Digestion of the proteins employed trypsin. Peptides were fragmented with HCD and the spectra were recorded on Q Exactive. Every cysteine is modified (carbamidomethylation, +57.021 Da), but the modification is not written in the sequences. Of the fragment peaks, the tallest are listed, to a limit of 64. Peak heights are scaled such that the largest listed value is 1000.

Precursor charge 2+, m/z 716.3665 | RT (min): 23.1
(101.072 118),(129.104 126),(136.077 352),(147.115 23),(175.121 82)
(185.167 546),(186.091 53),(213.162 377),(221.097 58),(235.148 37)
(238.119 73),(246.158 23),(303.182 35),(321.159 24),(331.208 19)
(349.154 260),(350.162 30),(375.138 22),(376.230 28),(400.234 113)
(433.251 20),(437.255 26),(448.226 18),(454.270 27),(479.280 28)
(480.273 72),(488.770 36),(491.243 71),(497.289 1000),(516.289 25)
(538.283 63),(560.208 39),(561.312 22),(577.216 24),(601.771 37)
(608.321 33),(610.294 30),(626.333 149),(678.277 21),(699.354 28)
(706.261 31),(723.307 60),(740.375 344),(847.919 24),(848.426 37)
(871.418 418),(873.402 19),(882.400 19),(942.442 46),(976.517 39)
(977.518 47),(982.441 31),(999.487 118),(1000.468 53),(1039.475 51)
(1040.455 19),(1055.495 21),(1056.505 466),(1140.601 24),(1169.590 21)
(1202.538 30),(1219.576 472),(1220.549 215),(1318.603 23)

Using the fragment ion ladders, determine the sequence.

Precursor (2+) at m/z 716.3665: neutral mass 1430.718 Da.

Start at 19.018 (water plus a proton) and follow the y series from the C-terminus:
y1 175.121: +156.103 = R
y2 246.158: +71.037 = A
y3 303.182: +57.024 = G
y4 400.234: +97.052 = P
y5 497.289: +97.055 = P
y6 626.333: +129.044 = E
y7 740.375: +114.042 = N
y8 871.418: +131.043 = M
y9 999.487: +128.069 = Q
y10 1056.505: +57.018 = G
y11 1219.576: +163.071 = Y
Delta mass, final y ion to intact peptide (MH+): 212.15 = possibly L/I + V

With a proton (1.007) as the starting point, the b ladder from the N-terminus reads:
b2 213.162: +212.155 = possibly L/I + V
b3 376.230: +163.068 = Y
b4 433.251: +57.021 = G
b5 561.312: +128.061 = Q

From these steps alone: [gap 212.155]YGQMNEPPGAR.

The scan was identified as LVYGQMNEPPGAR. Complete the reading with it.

LV accounts for the 212.155 gap (calc. 212.152).
The peptide's calculated mass is 1430.698 Da.

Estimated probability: 99%
Fragment annotation: imm(Q) = 101.072, imm(Y) = 136.077, y1 = 175.121, a2 = 185.167, internal GQ = 186.091, b2 = 213.162, internal YG = 221.097, y2 = 246.158, y3 = 303.182, internal YGQ = 349.154, internal MNE = 375.138, b3 = 376.230, y4 = 400.234, b4 = 433.251, internal VYGQ = 448.226, y9-H2O^2 = 491.243, y5 = 497.289, b5 = 561.312, y11-NH3^2 = 601.771, y6-H2O = 608.321, y11^2 = 610.294, y6 = 626.333, y7 = 740.375, y8 = 871.418, y9-NH3 = 982.441, y9 = 999.487, y10-NH3 = 1039.475, y10 = 1056.505, y11-NH3 = 1202.538, y11 = 1219.576